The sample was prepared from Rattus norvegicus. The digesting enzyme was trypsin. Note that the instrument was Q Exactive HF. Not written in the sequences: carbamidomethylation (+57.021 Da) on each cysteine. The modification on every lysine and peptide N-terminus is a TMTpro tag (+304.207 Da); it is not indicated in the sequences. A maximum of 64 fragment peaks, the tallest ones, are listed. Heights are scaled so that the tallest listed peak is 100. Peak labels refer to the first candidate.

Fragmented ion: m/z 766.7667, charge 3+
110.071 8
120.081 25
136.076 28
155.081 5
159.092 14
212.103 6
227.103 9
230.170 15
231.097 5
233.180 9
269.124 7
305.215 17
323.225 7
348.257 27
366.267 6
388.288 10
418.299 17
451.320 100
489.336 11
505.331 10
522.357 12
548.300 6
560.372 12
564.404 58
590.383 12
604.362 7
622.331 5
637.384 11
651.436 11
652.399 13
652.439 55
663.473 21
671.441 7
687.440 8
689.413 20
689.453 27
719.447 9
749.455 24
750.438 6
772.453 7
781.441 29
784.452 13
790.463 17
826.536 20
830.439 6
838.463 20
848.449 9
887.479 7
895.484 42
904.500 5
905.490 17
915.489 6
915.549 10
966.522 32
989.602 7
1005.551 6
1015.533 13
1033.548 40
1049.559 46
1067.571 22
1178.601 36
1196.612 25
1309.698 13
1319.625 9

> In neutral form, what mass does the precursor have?
First m/z − 1.00728, then × 3: 2297.278 Da.

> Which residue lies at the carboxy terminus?
Lysine, written K.

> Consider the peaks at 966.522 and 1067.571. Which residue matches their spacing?
The spacing of 101.049 matches threonine (T), whose residue mass is 101.048.

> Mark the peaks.
451.320 is y1 +K, 564.404 is y2 +L, 663.473 is y3 +V, 826.536 is y4 +Y, 989.602 is y5 +Y, 505.331 is b2 +SI, 652.399 is b3 +F, 781.441 is b4 +E, 838.463 is b5 +G, 895.484 is b6 +G, 966.522 is b7 +A, 1067.571 is b8 +T, 1196.612 is b9 +E, 1309.698 is b10 +L, 1049.559 is b8-H2O, 1178.601 is b9-H2O, 231.097 is int(TE), 120.081 is Imm-F, 136.076 is Imm-Y, 305.215 is intact tag

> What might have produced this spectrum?
SIFEGGATELYYVLK - very high, 98%

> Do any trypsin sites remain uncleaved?
None present.

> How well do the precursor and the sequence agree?
The calculated m/z is 766.7674, so the error is -0.9 ppm.

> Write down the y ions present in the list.
y1, y2, y3, y4 and y5.

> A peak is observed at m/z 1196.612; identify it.
Identity of m/z 1196.612: b9 - the first 9 residues (SIFEGGATE), charge 1+.